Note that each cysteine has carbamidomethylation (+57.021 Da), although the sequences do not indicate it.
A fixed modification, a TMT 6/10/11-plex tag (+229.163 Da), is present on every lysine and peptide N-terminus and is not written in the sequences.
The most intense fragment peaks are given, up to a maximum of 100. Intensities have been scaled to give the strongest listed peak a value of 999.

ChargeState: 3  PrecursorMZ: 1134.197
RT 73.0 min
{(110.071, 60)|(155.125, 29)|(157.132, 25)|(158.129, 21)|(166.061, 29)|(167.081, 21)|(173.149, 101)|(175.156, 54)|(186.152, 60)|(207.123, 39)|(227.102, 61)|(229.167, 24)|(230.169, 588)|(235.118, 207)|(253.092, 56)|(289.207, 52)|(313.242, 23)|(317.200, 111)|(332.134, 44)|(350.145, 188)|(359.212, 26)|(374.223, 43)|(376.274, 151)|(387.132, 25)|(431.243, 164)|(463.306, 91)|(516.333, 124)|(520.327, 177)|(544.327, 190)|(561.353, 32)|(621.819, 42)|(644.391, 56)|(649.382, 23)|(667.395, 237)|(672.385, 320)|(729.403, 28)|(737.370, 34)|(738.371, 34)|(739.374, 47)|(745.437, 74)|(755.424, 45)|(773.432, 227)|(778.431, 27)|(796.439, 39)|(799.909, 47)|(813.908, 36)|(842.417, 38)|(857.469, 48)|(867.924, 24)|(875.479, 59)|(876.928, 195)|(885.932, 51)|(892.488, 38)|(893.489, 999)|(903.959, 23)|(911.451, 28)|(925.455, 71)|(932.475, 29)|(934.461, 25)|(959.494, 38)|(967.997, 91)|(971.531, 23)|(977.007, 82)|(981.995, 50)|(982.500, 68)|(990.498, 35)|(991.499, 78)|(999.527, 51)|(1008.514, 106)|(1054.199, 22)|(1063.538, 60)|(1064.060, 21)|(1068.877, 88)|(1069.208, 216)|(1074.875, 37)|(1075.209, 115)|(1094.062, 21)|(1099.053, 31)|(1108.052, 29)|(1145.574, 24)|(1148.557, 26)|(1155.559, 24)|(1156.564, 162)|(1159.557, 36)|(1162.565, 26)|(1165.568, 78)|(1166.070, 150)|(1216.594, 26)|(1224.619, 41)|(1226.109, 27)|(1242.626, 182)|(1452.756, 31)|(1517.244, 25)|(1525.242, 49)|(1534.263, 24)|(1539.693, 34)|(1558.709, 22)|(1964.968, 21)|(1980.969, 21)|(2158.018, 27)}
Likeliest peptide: SGGLQTPECLS[+79.9663]REGS[+79.9663]PIPHDPEFGSK (confidence 99%)
Molecular formula: C134[13C]8H226N36[15N]2O52P2S
Calculated mass: 3399.5613 Da
Matched intensity: 64%
Bond coverage: 18 of 25
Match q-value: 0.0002
Organism: Homo sapiens
Order taken from the database: P7-E8, L10-S15, P16-I17
Peak labels:
893.489 y6
230.169 whole tag
672.385 b5
667.395 y4
773.432 b6
235.118 int. PH
544.327 b4
350.145 int. PHD
1242.626 y9
520.327 y3
431.243 b3
376.274 y1
516.333 a4
317.200 b1
1008.514 y7
463.306 y2
745.437 a6
982.500 b8-NH3
227.102 int. PE
110.071 imm. H
875.479 y6-H2O
644.391 a5
253.092 int. HD
289.207 a1
999.527 b8
755.424 b6-H2O
374.223 b2
621.819 y9++
1224.619 y9-H2O
207.123 int. PH-CO
796.439 y5
842.417 b14-H3PO4++
1159.557 b9
813.908 b13-H3PO4++
990.498 y7-H2O
1452.756 y11
932.475 y15-H3PO4++
2158.018 b18-H3PO4
778.431 y5-H2O
387.132 int. PEC
1145.574 y8
649.382 y4-H2O
971.531 a8

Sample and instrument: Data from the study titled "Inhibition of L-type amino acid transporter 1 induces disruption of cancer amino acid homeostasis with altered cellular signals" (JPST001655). Biological source: Homo sapiens. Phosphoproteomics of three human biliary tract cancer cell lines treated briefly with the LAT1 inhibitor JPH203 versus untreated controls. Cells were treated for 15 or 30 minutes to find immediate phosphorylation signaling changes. The sample: material: biliary tract cancer cells; strain: KKU-100; time: 15 min; extract: Fe(III)-IMAC phosphopeptide enrichment. Protein digestion was performed with trypsin. Measured on Q Exactive.